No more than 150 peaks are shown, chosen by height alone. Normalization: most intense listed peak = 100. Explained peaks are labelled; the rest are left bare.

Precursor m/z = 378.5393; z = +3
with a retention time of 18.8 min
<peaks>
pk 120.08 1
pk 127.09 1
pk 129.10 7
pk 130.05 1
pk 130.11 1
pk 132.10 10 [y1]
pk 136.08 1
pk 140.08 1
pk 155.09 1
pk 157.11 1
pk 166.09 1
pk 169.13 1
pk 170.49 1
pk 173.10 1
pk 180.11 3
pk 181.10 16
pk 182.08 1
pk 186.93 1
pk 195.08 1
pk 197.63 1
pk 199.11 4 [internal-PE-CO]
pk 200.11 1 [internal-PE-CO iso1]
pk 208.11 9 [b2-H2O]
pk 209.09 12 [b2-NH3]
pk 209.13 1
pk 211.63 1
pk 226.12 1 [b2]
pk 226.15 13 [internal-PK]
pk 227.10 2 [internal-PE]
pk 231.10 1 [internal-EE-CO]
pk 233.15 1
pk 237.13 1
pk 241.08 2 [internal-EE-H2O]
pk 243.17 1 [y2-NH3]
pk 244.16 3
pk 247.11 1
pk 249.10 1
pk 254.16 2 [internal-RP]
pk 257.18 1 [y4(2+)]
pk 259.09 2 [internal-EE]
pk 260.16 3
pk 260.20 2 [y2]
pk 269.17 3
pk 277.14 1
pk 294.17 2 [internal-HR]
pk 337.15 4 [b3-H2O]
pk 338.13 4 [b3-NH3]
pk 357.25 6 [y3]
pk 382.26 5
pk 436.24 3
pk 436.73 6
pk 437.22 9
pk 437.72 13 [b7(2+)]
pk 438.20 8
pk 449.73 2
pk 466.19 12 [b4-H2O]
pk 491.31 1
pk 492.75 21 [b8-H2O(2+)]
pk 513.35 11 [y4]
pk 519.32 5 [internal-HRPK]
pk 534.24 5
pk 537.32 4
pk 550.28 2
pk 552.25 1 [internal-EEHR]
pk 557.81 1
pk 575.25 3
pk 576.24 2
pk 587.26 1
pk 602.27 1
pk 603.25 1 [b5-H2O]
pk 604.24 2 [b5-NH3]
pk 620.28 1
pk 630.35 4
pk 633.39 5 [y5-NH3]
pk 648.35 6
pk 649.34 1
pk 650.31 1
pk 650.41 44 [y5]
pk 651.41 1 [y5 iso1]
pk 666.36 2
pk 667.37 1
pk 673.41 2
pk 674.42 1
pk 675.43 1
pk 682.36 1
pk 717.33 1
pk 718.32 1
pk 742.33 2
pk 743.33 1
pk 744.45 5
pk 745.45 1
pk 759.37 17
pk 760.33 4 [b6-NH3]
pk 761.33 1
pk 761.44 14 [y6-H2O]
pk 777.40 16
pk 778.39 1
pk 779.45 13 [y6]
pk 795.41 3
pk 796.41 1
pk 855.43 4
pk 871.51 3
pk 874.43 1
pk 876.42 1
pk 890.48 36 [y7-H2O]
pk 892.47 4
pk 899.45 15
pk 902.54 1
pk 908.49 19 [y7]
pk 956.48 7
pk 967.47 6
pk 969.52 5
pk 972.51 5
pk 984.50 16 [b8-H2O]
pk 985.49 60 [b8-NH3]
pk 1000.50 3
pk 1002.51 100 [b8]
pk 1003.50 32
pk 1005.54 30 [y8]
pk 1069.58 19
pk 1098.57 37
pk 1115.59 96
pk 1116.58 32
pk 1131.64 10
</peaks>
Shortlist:
1. QPEEHRPKI: 99%
Modifications: none
Formula: C49H80N16O15
Calculated mass: 1132.5989 Da
Intensity explained: 52%
Bonds covered: 8 of 8
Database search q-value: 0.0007
Taxon: Homo sapiens
Observed mass: 1132.596 Da

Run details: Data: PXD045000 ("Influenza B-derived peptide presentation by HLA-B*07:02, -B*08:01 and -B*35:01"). Organism of origin: Homo sapiens. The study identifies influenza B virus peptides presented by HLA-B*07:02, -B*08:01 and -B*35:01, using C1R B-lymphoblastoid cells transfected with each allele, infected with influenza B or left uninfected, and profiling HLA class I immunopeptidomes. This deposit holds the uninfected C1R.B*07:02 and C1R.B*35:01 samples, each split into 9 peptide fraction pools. The sample: strain: C1R.B*07:02; material: B-lymphoblastoid cells; genotype: transfected with HLA-B*07:02; treatment: uninfected; extract: HLA class I peptides immunopurified with W6/32 antibody; fraction: pool 7. The analysis was done without digesting the sample with a protease. Which instrument? Q Exactive.